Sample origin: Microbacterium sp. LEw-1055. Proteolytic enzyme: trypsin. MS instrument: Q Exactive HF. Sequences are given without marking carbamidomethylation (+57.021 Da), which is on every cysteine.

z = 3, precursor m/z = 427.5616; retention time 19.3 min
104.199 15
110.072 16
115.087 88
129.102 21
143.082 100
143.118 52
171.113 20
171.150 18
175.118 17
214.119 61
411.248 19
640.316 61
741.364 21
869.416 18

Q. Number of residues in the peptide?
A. It contains 14 residues.

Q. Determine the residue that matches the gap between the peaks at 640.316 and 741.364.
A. The two peaks differ by 101.048; this matches threonine (T), residue mass 101.048.

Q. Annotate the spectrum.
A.
y1+	175.118
y3+	411.248
y6+	640.316
y7+	741.364
y9+	869.416
b2+	143.082
b3+	214.119
a2+	115.087
AV-CO internal	143.118
AV internal	171.113
Imm-H	110.072

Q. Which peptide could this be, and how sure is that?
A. AAAVVGATGGDVHR - 0.99

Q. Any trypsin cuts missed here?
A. No missed sites.

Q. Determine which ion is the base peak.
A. Identity of m/z 143.082: b2+ - the first 2 residues (AA), charge 1+.